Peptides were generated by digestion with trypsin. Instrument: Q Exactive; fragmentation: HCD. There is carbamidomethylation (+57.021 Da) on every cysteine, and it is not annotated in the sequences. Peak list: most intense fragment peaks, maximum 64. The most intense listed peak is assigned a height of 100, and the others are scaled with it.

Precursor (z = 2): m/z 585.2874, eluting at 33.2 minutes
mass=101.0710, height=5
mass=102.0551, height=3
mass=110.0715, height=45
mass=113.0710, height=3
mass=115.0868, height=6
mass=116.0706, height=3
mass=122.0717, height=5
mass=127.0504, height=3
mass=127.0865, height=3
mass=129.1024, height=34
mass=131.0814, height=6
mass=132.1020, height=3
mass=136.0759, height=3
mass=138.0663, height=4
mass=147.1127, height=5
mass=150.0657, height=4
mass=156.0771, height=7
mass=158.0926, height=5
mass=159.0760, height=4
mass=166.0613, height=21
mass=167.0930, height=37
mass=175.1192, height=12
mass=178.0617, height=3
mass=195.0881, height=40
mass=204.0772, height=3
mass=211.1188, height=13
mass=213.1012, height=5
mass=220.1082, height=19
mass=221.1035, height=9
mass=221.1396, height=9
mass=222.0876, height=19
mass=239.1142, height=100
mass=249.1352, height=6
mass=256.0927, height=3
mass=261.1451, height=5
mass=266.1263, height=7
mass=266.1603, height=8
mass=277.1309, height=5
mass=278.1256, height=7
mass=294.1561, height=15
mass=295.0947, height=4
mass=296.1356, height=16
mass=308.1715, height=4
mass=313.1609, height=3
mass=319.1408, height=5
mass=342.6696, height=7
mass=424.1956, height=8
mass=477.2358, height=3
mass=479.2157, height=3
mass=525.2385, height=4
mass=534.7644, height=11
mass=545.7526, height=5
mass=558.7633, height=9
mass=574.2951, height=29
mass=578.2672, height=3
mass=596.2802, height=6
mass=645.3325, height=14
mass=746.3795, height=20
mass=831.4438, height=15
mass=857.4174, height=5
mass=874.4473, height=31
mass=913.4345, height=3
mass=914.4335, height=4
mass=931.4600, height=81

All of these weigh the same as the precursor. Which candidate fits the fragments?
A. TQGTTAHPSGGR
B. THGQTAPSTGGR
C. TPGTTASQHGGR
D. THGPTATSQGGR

The answer is B. The number of matched b and y ions is 2 for A, 12 for B, 3 for C and 6 for D.

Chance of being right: 0.99
Fragment assignments: {"y1": 175.1192, "y6": 574.2951, "y7": 645.3325, "y8": 746.3795, "y9": 874.4473, "y10": 931.4600, "y11^2": 534.7644, "b2": 239.1142, "b3": 296.1356, "b4": 424.1956, "b5": 525.2385, "b6": 596.2802, "y1-NH3": 158.0926, "y9-NH3": 857.4174, "y10-NH3": 914.4335, "b2-H2O": 221.1035, "b3-H2O": 278.1256, "b6-H2O": 578.2672, "a2": 211.1188, "internal TG-CO": 131.0814, "internal TG": 159.0760, "internal HG-CO": 167.0930, "internal HG": 195.0881, "immonium Q": 101.0710, "immonium H": 110.0715}